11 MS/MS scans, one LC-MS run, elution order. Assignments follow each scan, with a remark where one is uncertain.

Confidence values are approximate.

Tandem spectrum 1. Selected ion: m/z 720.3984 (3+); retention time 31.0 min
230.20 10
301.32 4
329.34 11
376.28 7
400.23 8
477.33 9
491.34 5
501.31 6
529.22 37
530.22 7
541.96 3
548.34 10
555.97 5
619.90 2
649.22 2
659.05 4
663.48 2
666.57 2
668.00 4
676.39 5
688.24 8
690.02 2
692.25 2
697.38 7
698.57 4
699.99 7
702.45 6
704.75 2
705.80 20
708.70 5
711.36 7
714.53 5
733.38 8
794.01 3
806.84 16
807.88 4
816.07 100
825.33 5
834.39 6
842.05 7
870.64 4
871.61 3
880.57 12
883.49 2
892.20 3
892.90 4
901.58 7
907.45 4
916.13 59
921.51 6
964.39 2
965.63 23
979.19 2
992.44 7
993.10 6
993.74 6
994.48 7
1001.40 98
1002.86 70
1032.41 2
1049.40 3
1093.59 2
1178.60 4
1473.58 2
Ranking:
#1 (tmt)-VAEPAQREQSTGQATK(tmt), firm
Matched peaks:
230.20 10 y2-H2O^2+
301.32 4 unknown
329.34 11 b1
376.28 7 y1
400.23 8 b2
477.33 9 y2
491.34 5 b7^2+
501.31 6 a3
529.22 37 b3
530.22 7 b3 M+1
541.96 3 unknown
548.34 10 y3
555.97 5 b8^2+
619.90 2 b9^2+
649.22 2 unknown
659.05 4 unknown
663.48 2 b10^2+
666.57 2 unknown
668.00 4 y10^2+
676.39 5 y4
688.24 8 unknown
690.02 2 unknown
692.25 2 unknown
697.38 7 b5
698.57 4 b5 M+1
699.99 7 unknown
702.45 6 unknown
704.75 2 unknown
705.80 20 b11-NH3^2+
708.70 5 unknown
711.36 7 unknown
714.53 5 unknown
733.38 8 y5
794.01 3 unknown
806.84 16 b13^2+ or y13-H2O^2+
807.88 4 unknown
816.07 100 y13^2+
825.33 5 b6
834.39 6 y6
842.05 7 b14^2+
870.64 4 unknown
871.61 3 unknown
880.57 12 y14^2+
883.49 2 b15-H2O^2+
892.20 3 unknown
892.90 4 unknown
901.58 7 unknown
907.45 4 unknown
916.13 59 y15^2+
921.51 6 y7
964.39 2 unknown
965.63 23 unknown
979.19 2 unknown
992.44 7 unknown
993.10 6 unknown
993.74 6 unknown
994.48 7 unknown
1001.40 98 unknown
1002.86 70 unknown
1032.41 2 unknown
1049.40 3 unknown
1093.59 2 b8-NH3
1178.60 4 y9
1473.58 2 unknown

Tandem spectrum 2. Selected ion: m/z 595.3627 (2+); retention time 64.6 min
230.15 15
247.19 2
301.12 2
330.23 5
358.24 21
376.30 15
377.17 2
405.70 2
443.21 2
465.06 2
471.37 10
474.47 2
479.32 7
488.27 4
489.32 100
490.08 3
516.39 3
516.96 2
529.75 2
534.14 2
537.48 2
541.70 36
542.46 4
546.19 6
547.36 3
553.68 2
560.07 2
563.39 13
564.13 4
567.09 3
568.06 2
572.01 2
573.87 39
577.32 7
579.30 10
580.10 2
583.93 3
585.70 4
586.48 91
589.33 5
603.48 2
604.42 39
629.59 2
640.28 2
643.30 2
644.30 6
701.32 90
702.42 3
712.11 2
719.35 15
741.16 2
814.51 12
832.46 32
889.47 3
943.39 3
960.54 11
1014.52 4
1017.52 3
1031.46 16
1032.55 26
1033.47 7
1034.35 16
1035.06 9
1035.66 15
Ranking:
#1 (tmt)-ETGSPLK(tmt), speculative
Matched peaks:
230.15 15 unknown
247.19 2 unknown
301.12 2 unknown
330.23 5 unknown
358.24 21 y1-H2O
376.30 15 y1
377.17 2 y1 M+1
405.70 2 unknown
443.21 2 unknown
465.06 2 unknown
471.37 10 y2-H2O
474.47 2 unknown
479.32 7 unknown
488.27 4 unknown
489.32 100 y2 or a3
490.08 3 unknown
516.39 3 unknown
516.96 2 unknown
529.75 2 unknown
534.14 2 unknown
537.48 2 unknown
541.70 36 unknown
542.46 4 unknown
546.19 6 unknown
547.36 3 unknown
553.68 2 unknown
560.07 2 unknown
563.39 13 unknown
564.13 4 unknown
567.09 3 unknown
568.06 2 unknown
572.01 2 unknown
573.87 39 unknown
577.32 7 unknown
579.30 10 unknown
580.10 2 unknown
583.93 3 unknown
585.70 4 unknown
586.48 91 unknown
589.33 5 unknown
603.48 2 unknown
604.42 39 b4
629.59 2 unknown
640.28 2 unknown
643.30 2 unknown
644.30 6 unknown
701.32 90 b5
702.42 3 b5 M+1
712.11 2 unknown
719.35 15 unknown
741.16 2 unknown
814.51 12 b6
832.46 32 unknown
889.47 3 unknown
943.39 3 unknown
960.54 11 unknown
1014.52 4 unknown
1017.52 3 unknown
1031.46 16 unknown
1032.55 26 unknown
1033.47 7 unknown
1034.35 16 unknown
1035.06 9 unknown
1035.66 15 unknown

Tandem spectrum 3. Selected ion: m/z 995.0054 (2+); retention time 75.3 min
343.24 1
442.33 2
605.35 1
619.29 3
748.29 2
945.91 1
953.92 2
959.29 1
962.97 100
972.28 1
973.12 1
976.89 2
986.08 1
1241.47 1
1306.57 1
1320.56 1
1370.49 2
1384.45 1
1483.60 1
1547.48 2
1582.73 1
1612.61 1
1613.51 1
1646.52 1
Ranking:
#1 (tmt)-IVYC(cam)TM(ox)EVEGGEK(tmt), good
Matched peaks:
343.24 1 unknown
442.33 2 unknown
605.35 1 unknown
619.29 3 y4
748.29 2 unknown
945.91 1 unknown
953.92 2 unknown
959.29 1 unknown
962.97 100 unknown
972.28 1 unknown
973.12 1 unknown
976.89 2 unknown
986.08 1 unknown
1241.47 1 b8
1306.57 1 unknown
1320.56 1 unknown
1370.49 2 b9
1384.45 1 unknown
1483.60 1 unknown
1547.48 2 y11
1582.73 1 unknown
1612.61 1 unknown
1613.51 1 unknown
1646.52 1 unknown

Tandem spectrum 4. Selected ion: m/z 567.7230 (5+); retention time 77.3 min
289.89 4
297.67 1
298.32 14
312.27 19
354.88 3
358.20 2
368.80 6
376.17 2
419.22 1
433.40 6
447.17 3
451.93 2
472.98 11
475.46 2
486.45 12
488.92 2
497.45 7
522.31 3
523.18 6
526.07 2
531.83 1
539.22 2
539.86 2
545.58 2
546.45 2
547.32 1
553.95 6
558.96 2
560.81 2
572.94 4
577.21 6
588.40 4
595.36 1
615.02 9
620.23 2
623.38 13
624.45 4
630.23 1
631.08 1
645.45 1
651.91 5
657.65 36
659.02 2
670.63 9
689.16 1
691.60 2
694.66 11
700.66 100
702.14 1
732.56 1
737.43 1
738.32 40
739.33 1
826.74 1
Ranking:
#1 (tmt)-QQHIEQLLAERDLERAEVAK(tmt), firm
Matched peaks:
289.89 4 unknown
297.67 1 unknown
298.32 14 unknown
312.27 19 b3^2+
354.88 3 unknown
358.20 2 unknown
368.80 6 b4^2+
376.17 2 unknown
419.22 1 unknown
433.40 6 b5^2+
447.17 3 unknown
451.93 2 y6^2+
472.98 11 y10^3+
475.46 2 unknown
486.45 12 b2
488.92 2 unknown
497.45 7 b6^2+
522.31 3 unknown
523.18 6 unknown
526.07 2 unknown
531.83 1 unknown
539.22 2 unknown
539.86 2 unknown
545.58 2 unknown
546.45 2 y3
547.32 1 unknown
553.95 6 b7^2+
558.96 2 unknown
560.81 2 unknown
572.94 4 y8^2+
577.21 6 unknown
588.40 4 unknown
595.36 1 unknown
615.02 9 y14^3+
620.23 2 unknown
623.38 13 b3
624.45 4 b3 M+1
630.23 1 unknown
631.08 1 unknown
645.45 1 unknown
651.91 5 unknown
657.65 36 y15^3+
659.02 2 unknown
670.63 9 unknown
689.16 1 unknown
691.60 2 unknown
694.66 11 y16-H2O^3+
700.66 100 y16^3+
702.14 1 unknown
732.56 1 unknown
737.43 1 unknown
738.32 40 y17^3+
739.33 1 unknown
826.74 1 unknown

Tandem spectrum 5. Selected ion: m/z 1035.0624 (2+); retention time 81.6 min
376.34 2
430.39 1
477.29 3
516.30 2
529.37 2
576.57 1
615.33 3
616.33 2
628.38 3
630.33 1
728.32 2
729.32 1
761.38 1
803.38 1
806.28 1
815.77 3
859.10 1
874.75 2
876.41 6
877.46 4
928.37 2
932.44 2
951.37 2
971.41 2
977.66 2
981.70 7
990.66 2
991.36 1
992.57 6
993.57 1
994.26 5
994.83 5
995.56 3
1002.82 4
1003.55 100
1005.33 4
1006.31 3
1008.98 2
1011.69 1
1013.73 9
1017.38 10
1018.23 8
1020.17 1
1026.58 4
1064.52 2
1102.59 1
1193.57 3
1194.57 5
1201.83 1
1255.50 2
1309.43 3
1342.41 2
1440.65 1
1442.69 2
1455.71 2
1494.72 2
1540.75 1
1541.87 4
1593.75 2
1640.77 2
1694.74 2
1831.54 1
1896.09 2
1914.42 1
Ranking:
#1 (tmt)-TVVTMDESTSNVVTK(tmt), good
Matched peaks:
376.34 2 y1
430.39 1 unknown
477.29 3 y2
516.30 2 unknown
529.37 2 b3
576.57 1 unknown
615.33 3 unknown
616.33 2 unknown
628.38 3 unknown
630.33 1 unknown
728.32 2 unknown
729.32 1 unknown
761.38 1 unknown
803.38 1 unknown
806.28 1 unknown
815.77 3 unknown
859.10 1 unknown
874.75 2 unknown
876.41 6 unknown
877.46 4 unknown
928.37 2 unknown
932.44 2 unknown
951.37 2 unknown
971.41 2 unknown
977.66 2 y7
981.70 7 unknown
990.66 2 unknown
991.36 1 unknown
992.57 6 unknown
993.57 1 unknown
994.26 5 unknown
994.83 5 unknown
995.56 3 unknown
1002.82 4 unknown
1003.55 100 unknown
1005.33 4 b7
1006.31 3 b7 M+1
1008.98 2 unknown
1011.69 1 unknown
1013.73 9 unknown
1017.38 10 unknown
1018.23 8 unknown
1020.17 1 unknown
1026.58 4 unknown
1064.52 2 unknown
1102.59 1 unknown
1193.57 3 unknown
1194.57 5 unknown
1201.83 1 unknown
1255.50 2 unknown
1309.43 3 unknown
1342.41 2 unknown
1440.65 1 unknown
1442.69 2 unknown
1455.71 2 unknown
1494.72 2 unknown
1540.75 1 unknown
1541.87 4 unknown
1593.75 2 unknown
1640.77 2 unknown
1694.74 2 unknown
1831.54 1 unknown
1896.09 2 unknown
1914.42 1 unknown

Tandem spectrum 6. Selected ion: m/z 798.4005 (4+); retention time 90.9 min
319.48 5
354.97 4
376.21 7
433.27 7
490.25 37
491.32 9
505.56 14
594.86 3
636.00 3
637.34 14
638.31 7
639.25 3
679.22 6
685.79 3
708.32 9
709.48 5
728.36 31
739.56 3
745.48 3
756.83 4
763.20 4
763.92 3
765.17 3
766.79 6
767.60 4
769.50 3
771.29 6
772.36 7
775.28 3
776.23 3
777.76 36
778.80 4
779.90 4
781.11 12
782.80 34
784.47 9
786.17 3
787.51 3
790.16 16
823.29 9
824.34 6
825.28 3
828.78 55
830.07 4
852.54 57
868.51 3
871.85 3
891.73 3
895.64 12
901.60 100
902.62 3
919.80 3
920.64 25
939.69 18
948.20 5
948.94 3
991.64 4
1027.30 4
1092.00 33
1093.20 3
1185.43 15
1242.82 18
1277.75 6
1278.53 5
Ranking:
#1 (tmt)-LDGSTSHQNLRVEDLSAEWDAM(ox)GGK(tmt), firm
Matched peaks:
319.48 5 unknown
354.97 4 unknown
376.21 7 y1
433.27 7 y2
490.25 37 y3
491.32 9 y3 M+1
505.56 14 y7^2+
594.86 3 unknown
636.00 3 unknown
637.34 14 y4
638.31 7 y4 M+1
639.25 3 unknown
679.22 6 unknown
685.79 3 unknown
708.32 9 y5
709.48 5 y5 M+1
728.36 31 b18^3+
739.56 3 unknown
745.48 3 unknown
756.83 4 unknown
763.20 4 unknown
763.92 3 unknown
765.17 3 unknown
766.79 6 unknown
767.60 4 unknown
769.50 3 b12^2+
771.29 6 unknown
772.36 7 b6-H2O
775.28 3 unknown
776.23 3 unknown
777.76 36 unknown
778.80 4 unknown
779.90 4 unknown
781.11 12 unknown
782.80 34 unknown
784.47 9 unknown
786.17 3 unknown
787.51 3 unknown
790.16 16 b19^3+ or b6
823.29 9 y6
824.34 6 y6 M+1
825.28 3 unknown
828.78 55 b20^3+
830.07 4 unknown
852.54 57 unknown
868.51 3 unknown
871.85 3 unknown
891.73 3 unknown
895.64 12 unknown
901.60 100 unknown
902.62 3 unknown
919.80 3 unknown
920.64 25 unknown
939.69 18 unknown
948.20 5 unknown
948.94 3 unknown
991.64 4 b16^2+
1027.30 4 unknown
1092.00 33 b18^2+
1093.20 3 unknown
1185.43 15 unknown
1242.82 18 unknown
1277.75 6 b21^2+
1278.53 5 unknown

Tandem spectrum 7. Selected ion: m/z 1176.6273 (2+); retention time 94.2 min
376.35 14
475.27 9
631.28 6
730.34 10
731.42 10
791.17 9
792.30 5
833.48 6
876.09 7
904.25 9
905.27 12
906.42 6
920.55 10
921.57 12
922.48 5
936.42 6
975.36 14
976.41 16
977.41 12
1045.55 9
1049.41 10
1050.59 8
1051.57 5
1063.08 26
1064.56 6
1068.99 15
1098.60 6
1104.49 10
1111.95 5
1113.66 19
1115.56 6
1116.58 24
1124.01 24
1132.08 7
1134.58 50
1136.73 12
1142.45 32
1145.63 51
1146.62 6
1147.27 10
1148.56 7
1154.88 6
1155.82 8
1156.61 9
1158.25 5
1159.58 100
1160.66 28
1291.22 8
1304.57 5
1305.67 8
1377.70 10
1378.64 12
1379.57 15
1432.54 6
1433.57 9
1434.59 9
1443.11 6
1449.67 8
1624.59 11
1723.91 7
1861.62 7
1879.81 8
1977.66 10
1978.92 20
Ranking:
#1 (tmt)-DTGQC(cam)LASLQESSGTIVK(tmt), firm
Matched peaks:
376.35 14 y1
475.27 9 y2 or a3
631.28 6 b4
730.34 10 unknown
731.42 10 unknown
791.17 9 b5
792.30 5 b5 M+1
833.48 6 y6
876.09 7 unknown
904.25 9 b6
905.27 12 unknown
906.42 6 unknown
920.55 10 y7
921.57 12 unknown
922.48 5 unknown
936.42 6 unknown
975.36 14 b7
976.41 16 unknown
977.41 12 unknown
1045.55 9 b8-NH3
1049.41 10 y8
1050.59 8 y8 M+1
1051.57 5 unknown
1063.08 26 unknown
1064.56 6 unknown
1068.99 15 unknown
1098.60 6 unknown
1104.49 10 unknown
1111.95 5 unknown
1113.66 19 unknown
1115.56 6 unknown
1116.58 24 unknown
1124.01 24 unknown
1132.08 7 unknown
1134.58 50 unknown
1136.73 12 unknown
1142.45 32 unknown
1145.63 51 unknown
1146.62 6 unknown
1147.27 10 unknown
1148.56 7 unknown
1154.88 6 unknown
1155.82 8 unknown
1156.61 9 unknown
1158.25 5 unknown
1159.58 100 y9-H2O
1160.66 28 y9-H2O M+1
1291.22 8 unknown
1304.57 5 unknown
1305.67 8 unknown
1377.70 10 y11
1378.64 12 unknown
1379.57 15 unknown
1432.54 6 b11
1433.57 9 unknown
1434.59 9 unknown
1443.11 6 unknown
1449.67 8 unknown
1624.59 11 unknown
1723.91 7 unknown
1861.62 7 unknown
1879.81 8 unknown
1977.66 10 unknown
1978.92 20 unknown

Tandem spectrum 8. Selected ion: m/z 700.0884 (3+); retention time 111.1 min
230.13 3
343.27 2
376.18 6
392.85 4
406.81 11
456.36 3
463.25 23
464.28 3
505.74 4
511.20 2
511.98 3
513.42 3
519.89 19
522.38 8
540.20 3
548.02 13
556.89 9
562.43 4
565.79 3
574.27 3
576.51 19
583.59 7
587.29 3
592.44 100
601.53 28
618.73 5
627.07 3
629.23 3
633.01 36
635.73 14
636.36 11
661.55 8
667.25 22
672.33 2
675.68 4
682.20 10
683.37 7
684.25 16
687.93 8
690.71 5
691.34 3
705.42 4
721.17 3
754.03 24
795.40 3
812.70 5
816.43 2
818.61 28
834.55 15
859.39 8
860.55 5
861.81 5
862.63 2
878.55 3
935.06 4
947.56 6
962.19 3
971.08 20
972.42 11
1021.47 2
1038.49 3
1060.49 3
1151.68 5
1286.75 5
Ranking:
#1 (tmt)-ILRAEPEILELESK(tmt), firm
Matched peaks:
230.13 3 unknown
343.27 2 b1
376.18 6 y1
392.85 4 unknown
406.81 11 b5^2+
456.36 3 b2
463.25 23 y2
464.28 3 y2 M+1
505.74 4 unknown
511.20 2 unknown
511.98 3 unknown
513.42 3 unknown
519.89 19 b7^2+
522.38 8 unknown
540.20 3 unknown
548.02 13 unknown
556.89 9 unknown
562.43 4 unknown
565.79 3 unknown
574.27 3 y3-H2O
576.51 19 b8^2+
583.59 7 unknown
587.29 3 unknown
592.44 100 y3
601.53 28 unknown
618.73 5 unknown
627.07 3 unknown
629.23 3 unknown
633.01 36 b9^2+
635.73 14 unknown
636.36 11 unknown
661.55 8 unknown
667.25 22 unknown
672.33 2 unknown
675.68 4 unknown
682.20 10 unknown
683.37 7 unknown
684.25 16 unknown
687.93 8 unknown
690.71 5 unknown
691.34 3 unknown
705.42 4 y4
721.17 3 unknown
754.03 24 b11^2+
795.40 3 unknown
812.70 5 b5
816.43 2 y5-H2O
818.61 28 b12^2+
834.55 15 y5
859.39 8 unknown
860.55 5 unknown
861.81 5 unknown
862.63 2 unknown
878.55 3 y13^2+
935.06 4 unknown
947.56 6 y6
962.19 3 unknown
971.08 20 unknown
972.42 11 unknown
1021.47 2 unknown
1038.49 3 b7
1060.49 3 unknown
1151.68 5 b8
1286.75 5 y9

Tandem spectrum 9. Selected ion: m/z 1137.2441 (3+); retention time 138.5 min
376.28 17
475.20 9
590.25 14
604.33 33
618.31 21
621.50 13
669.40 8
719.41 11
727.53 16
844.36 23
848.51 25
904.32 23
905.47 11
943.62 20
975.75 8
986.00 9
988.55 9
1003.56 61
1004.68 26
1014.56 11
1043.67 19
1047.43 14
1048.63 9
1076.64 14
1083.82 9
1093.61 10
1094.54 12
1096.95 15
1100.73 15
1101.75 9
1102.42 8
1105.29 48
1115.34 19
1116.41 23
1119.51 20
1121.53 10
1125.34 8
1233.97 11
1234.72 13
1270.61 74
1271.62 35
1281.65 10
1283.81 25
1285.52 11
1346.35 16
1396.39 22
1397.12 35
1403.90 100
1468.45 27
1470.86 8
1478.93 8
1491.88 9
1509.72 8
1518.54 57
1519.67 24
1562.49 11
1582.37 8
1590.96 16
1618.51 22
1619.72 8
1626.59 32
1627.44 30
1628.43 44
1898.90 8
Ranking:
#1 (tmt)-GSPFPEVAESVQQELESYRAQEDEVK(tmt), firm
Matched peaks:
376.28 17 y1
475.20 9 y2
590.25 14 unknown
604.33 33 y3
618.31 21 b4
621.50 13 unknown
669.40 8 unknown
719.41 11 y4
727.53 16 y10^2+ or y16^3+
844.36 23 b6
848.51 25 y5 or y12^2+
904.32 23 unknown
905.47 11 unknown
943.62 20 b7
975.75 8 unknown
986.00 9 unknown
988.55 9 unknown
1003.56 61 unknown
1004.68 26 unknown
1014.56 11 b8
1043.67 19 unknown
1047.43 14 y7
1048.63 9 y7 M+1
1076.64 14 unknown
1083.82 9 unknown
1093.61 10 unknown
1094.54 12 unknown
1096.95 15 unknown
1100.73 15 unknown
1101.75 9 unknown
1102.42 8 unknown
1105.29 48 unknown
1115.34 19 unknown
1116.41 23 unknown
1119.51 20 unknown
1121.53 10 unknown
1125.34 8 unknown
1233.97 11 y19^2+
1234.72 13 unknown
1270.61 74 unknown
1271.62 35 unknown
1281.65 10 b21^2+
1283.81 25 y20^2+
1285.52 11 unknown
1346.35 16 b22^2+
1396.39 22 unknown
1397.12 35 y22^2+
1403.90 100 b23^2+
1468.45 27 b24^2+
1470.86 8 unknown
1478.93 8 unknown
1491.88 9 unknown
1509.72 8 y24-H2O^2+
1518.54 57 y24^2+
1519.67 24 unknown
1562.49 11 y25^2+
1582.37 8 unknown
1590.96 16 unknown
1618.51 22 unknown
1619.72 8 unknown
1626.59 32 unknown
1627.44 30 unknown
1628.43 44 unknown
1898.90 8 unknown

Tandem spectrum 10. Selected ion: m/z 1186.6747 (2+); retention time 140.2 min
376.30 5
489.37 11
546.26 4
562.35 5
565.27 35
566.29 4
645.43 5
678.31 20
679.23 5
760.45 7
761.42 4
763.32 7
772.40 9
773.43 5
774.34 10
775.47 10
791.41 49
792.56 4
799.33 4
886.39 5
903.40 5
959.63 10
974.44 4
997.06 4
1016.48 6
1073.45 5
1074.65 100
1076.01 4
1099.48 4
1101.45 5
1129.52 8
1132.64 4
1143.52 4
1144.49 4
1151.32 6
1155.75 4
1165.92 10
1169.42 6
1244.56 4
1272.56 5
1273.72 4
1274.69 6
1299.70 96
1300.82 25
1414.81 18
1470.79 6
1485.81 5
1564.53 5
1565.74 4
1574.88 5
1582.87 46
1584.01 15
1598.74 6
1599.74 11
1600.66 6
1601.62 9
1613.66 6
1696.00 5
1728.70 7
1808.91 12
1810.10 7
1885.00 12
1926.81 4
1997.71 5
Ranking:
#1 (tmt)-VQTQLNTEQLIDDVVAK(tmt), good
Matched peaks:
376.30 5 y1
489.37 11 unknown
546.26 4 y3
562.35 5 unknown
565.27 35 unknown
566.29 4 unknown
645.43 5 y4
678.31 20 unknown
679.23 5 unknown
760.45 7 y5
761.42 4 y5 M+1
763.32 7 unknown
772.40 9 unknown
773.43 5 unknown
774.34 10 unknown
775.47 10 unknown
791.41 49 unknown
792.56 4 unknown
799.33 4 b5
886.39 5 unknown
903.40 5 unknown
959.63 10 unknown
974.44 4 unknown
997.06 4 unknown
1016.48 6 unknown
1073.45 5 unknown
1074.65 100 unknown
1076.01 4 unknown
1099.48 4 unknown
1101.45 5 unknown
1129.52 8 unknown
1132.64 4 unknown
1143.52 4 b8
1144.49 4 unknown
1151.32 6 unknown
1155.75 4 unknown
1165.92 10 unknown
1169.42 6 unknown
1244.56 4 unknown
1272.56 5 unknown
1273.72 4 unknown
1274.69 6 unknown
1299.70 96 unknown
1300.82 25 unknown
1414.81 18 unknown
1470.79 6 unknown
1485.81 5 unknown
1564.53 5 unknown
1565.74 4 unknown
1574.88 5 unknown
1582.87 46 unknown
1584.01 15 unknown
1598.74 6 unknown
1599.74 11 unknown
1600.66 6 unknown
1601.62 9 unknown
1613.66 6 unknown
1696.00 5 unknown
1728.70 7 unknown
1808.91 12 b14-H2O
1810.10 7 b14-H2O M+1
1885.00 12 unknown
1926.81 4 unknown
1997.71 5 unknown

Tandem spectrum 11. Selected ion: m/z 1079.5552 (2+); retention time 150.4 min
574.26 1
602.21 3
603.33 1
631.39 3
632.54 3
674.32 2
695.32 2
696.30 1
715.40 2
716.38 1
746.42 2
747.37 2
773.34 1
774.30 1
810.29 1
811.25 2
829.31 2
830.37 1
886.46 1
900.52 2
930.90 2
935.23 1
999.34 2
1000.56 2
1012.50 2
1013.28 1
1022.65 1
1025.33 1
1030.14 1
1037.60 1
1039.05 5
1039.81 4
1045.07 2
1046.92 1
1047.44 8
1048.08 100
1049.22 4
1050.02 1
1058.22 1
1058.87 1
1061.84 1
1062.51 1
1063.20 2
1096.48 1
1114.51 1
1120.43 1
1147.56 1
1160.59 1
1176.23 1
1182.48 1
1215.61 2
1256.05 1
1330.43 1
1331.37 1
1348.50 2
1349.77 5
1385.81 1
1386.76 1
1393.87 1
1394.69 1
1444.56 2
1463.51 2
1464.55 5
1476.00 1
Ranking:
#1 (tmt)-ESGVINGLFSDDM(ox)LFLR, good
Matched peaks:
574.26 1 unknown
602.21 3 b4
603.33 1 unknown
631.39 3 unknown
632.54 3 unknown
674.32 2 unknown
695.32 2 y5
696.30 1 unknown
715.40 2 b5
716.38 1 b5 M+1
746.42 2 unknown
747.37 2 unknown
773.34 1 unknown
774.30 1 unknown
810.29 1 unknown
811.25 2 unknown
829.31 2 unknown
830.37 1 unknown
886.46 1 unknown
900.52 2 unknown
930.90 2 unknown
935.23 1 unknown
999.34 2 unknown
1000.56 2 unknown
1012.50 2 unknown
1013.28 1 unknown
1022.65 1 unknown
1025.33 1 unknown
1030.14 1 unknown
1037.60 1 unknown
1039.05 5 unknown
1039.81 4 unknown
1045.07 2 unknown
1046.92 1 unknown
1047.44 8 unknown
1048.08 100 unknown
1049.22 4 unknown
1050.02 1 unknown
1058.22 1 unknown
1058.87 1 unknown
1061.84 1 unknown
1062.51 1 unknown
1063.20 2 unknown
1096.48 1 unknown
1114.51 1 unknown
1120.43 1 unknown
1147.56 1 unknown
1160.59 1 unknown
1176.23 1 unknown
1182.48 1 unknown
1215.61 2 b10-H2O
1256.05 1 unknown
1330.43 1 unknown
1331.37 1 unknown
1348.50 2 unknown
1349.77 5 unknown
1385.81 1 unknown
1386.76 1 unknown
1393.87 1 unknown
1394.69 1 unknown
1444.56 2 unknown
1463.51 2 b12
1464.55 5 unknown
1476.00 1 unknown

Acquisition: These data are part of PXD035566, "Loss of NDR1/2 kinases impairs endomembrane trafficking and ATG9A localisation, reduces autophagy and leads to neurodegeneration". The sample originates from Mus musculus. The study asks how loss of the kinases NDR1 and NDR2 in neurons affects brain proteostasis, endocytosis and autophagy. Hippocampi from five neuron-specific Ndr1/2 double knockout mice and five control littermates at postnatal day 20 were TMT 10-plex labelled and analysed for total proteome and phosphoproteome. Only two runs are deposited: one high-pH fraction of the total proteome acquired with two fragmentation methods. The sample: strain: C57BL/6J background; material: hippocampus; time: postnatal day 20; extract: total proteome (phospho-enrichment flow-through), high-pH reversed-phase fraction; tmt mix: 5 control and 5 Ndr1/2 double knockout hippocampi; fraction: high-pH fraction 4. Digest: trypsin. The measurements used Orbitrap Eclipse as the mass spectrometer and CID for fragmentation. Expect fragment mass errors of up to 0.5 m/z.